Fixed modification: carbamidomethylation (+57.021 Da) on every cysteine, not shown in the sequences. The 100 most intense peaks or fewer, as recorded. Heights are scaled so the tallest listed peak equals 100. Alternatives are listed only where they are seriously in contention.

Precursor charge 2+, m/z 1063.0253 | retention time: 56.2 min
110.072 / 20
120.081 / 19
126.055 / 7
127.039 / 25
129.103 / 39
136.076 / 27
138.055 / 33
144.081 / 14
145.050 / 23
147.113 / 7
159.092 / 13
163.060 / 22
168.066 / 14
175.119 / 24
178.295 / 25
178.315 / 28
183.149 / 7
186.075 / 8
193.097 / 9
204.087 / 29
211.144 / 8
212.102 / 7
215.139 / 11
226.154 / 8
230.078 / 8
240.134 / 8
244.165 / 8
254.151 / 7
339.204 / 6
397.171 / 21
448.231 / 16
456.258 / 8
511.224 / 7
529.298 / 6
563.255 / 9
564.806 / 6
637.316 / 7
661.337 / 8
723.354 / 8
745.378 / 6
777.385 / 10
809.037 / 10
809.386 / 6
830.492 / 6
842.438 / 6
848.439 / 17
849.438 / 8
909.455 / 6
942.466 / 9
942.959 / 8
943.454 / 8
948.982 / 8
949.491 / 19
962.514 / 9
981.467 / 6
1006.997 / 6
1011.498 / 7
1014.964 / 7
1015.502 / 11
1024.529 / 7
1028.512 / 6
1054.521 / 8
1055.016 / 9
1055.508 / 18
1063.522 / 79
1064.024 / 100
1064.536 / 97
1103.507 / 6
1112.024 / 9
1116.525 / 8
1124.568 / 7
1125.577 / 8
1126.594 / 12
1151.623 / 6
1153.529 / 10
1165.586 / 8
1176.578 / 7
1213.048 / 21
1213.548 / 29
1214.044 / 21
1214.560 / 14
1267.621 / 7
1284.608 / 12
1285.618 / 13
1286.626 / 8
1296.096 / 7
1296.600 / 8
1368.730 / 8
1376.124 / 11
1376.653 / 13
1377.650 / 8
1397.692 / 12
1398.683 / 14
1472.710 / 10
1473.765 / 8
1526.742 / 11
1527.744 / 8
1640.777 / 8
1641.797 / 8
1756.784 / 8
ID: IEKNNELCYLATIDWSR
Probability correct: 99%
Mods: only the fixed ones | Chemical formula: C93H145N25O30S | Share of listed intensity explained: 18% | Bonds covered: 10 of 16 | Measured neutral mass: 2124.036 Da
Peak assignments: imm. Y (136.076), y1 (175.119), precursor-NH3²⁺ iso2 (1055.508), y7 (848.439), y3 (448.231), imm. W (159.092), y10 iso1 (1285.618), y10 (1284.608), y11 (1397.692), y12 (1526.742), a2 (215.139), y6 (777.385), precursor-NH3²⁺ iso1 (1055.016), y4 (563.255), y7 iso1 (849.438), precursor-NH3²⁺ (1054.521), y9 iso1 (1125.577), y12 iso1 (1527.744), y10 iso2 (1286.626), y13 (1640.777), y9 (1124.568)

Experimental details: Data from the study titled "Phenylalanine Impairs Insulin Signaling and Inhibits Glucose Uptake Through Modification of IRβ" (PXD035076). The material is from Homo sapiens. The protein sample was treated with trypsin for digestion. The fragmentation method was HCD, and the measurements were made on Orbitrap Fusion Lumos.